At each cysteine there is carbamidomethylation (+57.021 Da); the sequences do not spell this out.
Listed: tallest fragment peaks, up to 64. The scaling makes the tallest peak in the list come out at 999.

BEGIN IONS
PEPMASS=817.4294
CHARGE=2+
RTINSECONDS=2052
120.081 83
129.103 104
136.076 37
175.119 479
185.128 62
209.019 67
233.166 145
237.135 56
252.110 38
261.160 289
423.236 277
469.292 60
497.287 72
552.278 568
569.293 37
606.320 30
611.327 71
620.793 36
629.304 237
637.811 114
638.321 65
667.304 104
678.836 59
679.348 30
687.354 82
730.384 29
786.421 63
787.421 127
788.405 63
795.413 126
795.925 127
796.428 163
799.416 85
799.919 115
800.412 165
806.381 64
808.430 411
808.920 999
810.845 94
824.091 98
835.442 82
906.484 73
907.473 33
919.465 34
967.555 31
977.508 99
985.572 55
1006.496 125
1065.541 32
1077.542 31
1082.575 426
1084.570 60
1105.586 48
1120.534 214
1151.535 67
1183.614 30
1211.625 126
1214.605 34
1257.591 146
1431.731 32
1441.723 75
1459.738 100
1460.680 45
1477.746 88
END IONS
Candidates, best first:
1. FLVHNSIRDEFTR [0.99]
PTMs: none
Chemical formula: C73H112N22O21
Precursor error: +4.3 ppm
Cleavages seen: 8 of 12
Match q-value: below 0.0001
Observed mass: 1632.844 Da
Labelled peaks: Imm-F at 120.081 | y(1) at 175.119 | a(2) at 233.166 | int VH at 237.135 | int HN at 252.110 | b(2) at 261.160 | y(3) at 423.236 | a(4) at 469.292 | b(4) at 497.287 | y(4) at 552.278 | y(9)++ at 569.293 | b(10)++ at 606.320 | b(5) at 611.327 | y(10)-NH3++ at 629.304 | y(10)++ at 637.811 | y(5) at 667.304 | y(11)-NH3++ at 678.836 | y(11)++ at 687.354 | b(12)++ at 730.384 | y(6)-NH3 at 806.381 | p-H2O++ at 808.430 | p-NH3++ at 808.920 | y(7)-NH3 at 919.465 | b(8) at 967.555 | y(8)-NH3 at 1006.496 | b(9)-NH3 at 1065.541 | b(9) at 1082.575 | y(9)-NH3 at 1120.534 | b(10) at 1211.625 | y(10)-NH3 at 1257.591 | a(12) at 1431.731 | b(12)-H2O at 1441.723 | b(12) at 1459.738

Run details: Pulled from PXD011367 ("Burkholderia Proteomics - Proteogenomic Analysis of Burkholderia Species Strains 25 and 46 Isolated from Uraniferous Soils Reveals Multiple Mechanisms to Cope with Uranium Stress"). Sample from Burkholderia sp. H5.7(2011). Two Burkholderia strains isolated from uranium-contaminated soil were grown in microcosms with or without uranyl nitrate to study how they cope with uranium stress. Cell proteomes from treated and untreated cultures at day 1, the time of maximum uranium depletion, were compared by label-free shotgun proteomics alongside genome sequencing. Sample details: strain: SRS-46; genome: SAMN08567954; material: cells; treatment: untreated (no uranium); dose: 0 µM uranium; time: 1 day; medium: 4 M medium with 0.04% yeast extract. Digestion of the proteins employed trypsin. Acquired on Q Exactive.